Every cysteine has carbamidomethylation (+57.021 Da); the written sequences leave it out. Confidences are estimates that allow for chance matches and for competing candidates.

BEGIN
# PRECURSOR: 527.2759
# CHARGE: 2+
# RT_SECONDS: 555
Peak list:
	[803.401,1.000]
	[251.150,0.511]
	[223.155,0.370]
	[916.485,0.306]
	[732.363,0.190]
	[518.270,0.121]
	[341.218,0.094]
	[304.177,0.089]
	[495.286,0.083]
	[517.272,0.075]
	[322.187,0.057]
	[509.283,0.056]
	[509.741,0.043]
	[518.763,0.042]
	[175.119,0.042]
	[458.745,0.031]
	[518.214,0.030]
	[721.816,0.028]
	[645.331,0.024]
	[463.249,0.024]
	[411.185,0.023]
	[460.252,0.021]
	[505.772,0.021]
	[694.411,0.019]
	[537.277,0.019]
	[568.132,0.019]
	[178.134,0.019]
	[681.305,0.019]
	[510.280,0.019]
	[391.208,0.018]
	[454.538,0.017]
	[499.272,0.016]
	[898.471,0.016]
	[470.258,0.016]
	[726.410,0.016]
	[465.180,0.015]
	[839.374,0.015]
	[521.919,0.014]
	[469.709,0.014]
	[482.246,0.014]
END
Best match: HLASQGPSTR (prob. 99%)
Mods: none | Monoisotopic mass: 1052.5363 Da | Bond coverage: 7 of 9 | Source protein: Eukaryotic translation initiation factor 5B (TGME49_214270, S8GDQ5) | Location: 691-700 | Organism: Toxoplasma gondii | Observed mass: 1052.537 Da | Stretches of unproven order: P7-T9
Identified fragments: 175.119 is y1 | 223.155 is a2 | 251.150 is b2 | 304.177 is b3-H2O | 322.187 is b3 | 391.208 is b4-H2O | 458.745 is y9 2+ | 460.252 is y4 | 509.283 is a5 | 517.272 is y5 | 518.270 is parent-H2O 2+ | 518.763 is parent-NH3 2+ | 537.277 is b5 | 645.331 is y6 | 732.363 is y7 | 803.401 is y8 | 898.471 is y9-H2O | 916.485 is y9

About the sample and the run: Organism(s): Toxoplasma gondii ME49. Proximity-labelling proteomics in Toxoplasma gondii to map protein neighbourhoods of the inner conoid. CF5-TurboID samples were compared with cytosolic TurboID controls, and N- and C-terminal ICAT TurboID fusions were compared with matching controls, with two to three biological replicates each. Biotinylated proteins enriched on streptavidin magnetic beads, separated by SDS-PAGE, in-gel reduced, alkylated and trypsin-digested; peptides analysed by LC-MS/MS on Orbitrap Astral and Orbitrap Eclipse. Conditions of this sample: extract: streptavidin enrichment of biotinylated proteins, in-gel tryptic digest. The proteins had been digested by trypsin.